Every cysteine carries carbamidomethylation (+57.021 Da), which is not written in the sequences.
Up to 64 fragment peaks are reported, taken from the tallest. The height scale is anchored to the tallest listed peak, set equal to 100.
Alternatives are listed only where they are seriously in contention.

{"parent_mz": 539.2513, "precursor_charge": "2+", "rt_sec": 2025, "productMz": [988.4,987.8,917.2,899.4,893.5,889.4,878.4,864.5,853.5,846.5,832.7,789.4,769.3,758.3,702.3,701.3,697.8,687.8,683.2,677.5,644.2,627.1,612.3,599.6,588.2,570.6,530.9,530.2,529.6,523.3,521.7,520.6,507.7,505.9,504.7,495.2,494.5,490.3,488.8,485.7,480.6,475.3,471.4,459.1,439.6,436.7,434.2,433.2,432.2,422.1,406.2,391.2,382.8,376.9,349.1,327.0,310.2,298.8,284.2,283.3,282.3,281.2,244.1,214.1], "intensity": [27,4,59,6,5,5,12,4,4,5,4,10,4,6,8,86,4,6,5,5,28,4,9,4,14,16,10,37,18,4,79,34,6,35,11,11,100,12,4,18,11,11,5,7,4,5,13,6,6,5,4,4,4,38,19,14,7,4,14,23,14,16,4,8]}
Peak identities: y(10) 701.3, parent-H2O²⁺ 530.2, y(9) 644.2, b(13) 988.4, a(4) 349.1, b(7) 588.2, b(5) 434.2, y(7) 490.3, b(10) 789.4, b(12)-H2O 899.4, y(6) 433.2, y(10)-H2O 683.2, a(12) 889.4, y(11) 864.5, a(5) 406.2
Peptide: GVGYGPGGGSGAAA [firm, 99%]
Modified residues: none; Calculated monoisotopic mass: 1076.4887 Da; Mass error: -0.6 ppm; Explained intensity: 28%; Cleavages seen: 7 of 13; Protein: Major ampullate spidroin 3B variant 1 (MaSp3B1, A0A8X6QY90); Organism: Nephila pilipes; Precursor neutral mass: 1076.488 Da; Order taken from the database: G1-G3, P6-G7, G9-S10, G11-A13

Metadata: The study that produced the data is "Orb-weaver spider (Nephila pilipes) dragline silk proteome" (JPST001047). The material is from Nephila pilipes. Recorded for this sample: material: dragline silk. The protein sample was treated with trypsin for digestion. Tandem mass spectra were obtained on LTQ Orbitrap. MS2 resolution: low (0.5 m/z tolerance).